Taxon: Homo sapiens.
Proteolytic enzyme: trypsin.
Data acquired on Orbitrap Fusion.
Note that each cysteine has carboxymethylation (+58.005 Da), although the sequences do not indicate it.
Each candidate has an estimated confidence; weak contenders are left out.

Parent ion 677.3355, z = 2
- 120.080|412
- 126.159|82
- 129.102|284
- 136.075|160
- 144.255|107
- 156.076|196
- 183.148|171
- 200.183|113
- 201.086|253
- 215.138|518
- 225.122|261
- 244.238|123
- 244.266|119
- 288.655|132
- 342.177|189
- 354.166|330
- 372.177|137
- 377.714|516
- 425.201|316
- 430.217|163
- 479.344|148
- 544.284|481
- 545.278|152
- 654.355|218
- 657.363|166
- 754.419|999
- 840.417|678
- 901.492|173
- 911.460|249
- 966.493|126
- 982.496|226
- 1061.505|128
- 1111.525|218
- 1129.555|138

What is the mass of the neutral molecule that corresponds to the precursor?
Evaluating 2 × (m/z − 1.00728) gives 1352.656 Da.

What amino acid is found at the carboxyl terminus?
H, histidine.

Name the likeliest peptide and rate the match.
EIEAAGEALQSVH
Match probability: 99%

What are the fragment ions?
{"y1": 156.076, "internal EA": 201.086, "a2": 215.138, "b2-H2O": 225.122, "y3": 342.177, "b3-H2O": 354.166, "b3": 372.177, "b4-H2O": 425.201, "y6": 654.355, "y8": 840.417, "y9": 911.460, "y10": 982.496, "y11": 1111.525}

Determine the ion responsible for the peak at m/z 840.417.
That's y8 at m/z 840.417, in other words the last 8 residues (GEALQSVH), charge 1+.

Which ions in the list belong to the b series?
b3.

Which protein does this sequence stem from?
Spondin-2 (SPON2, Q9BUD6), residues 109 to 121.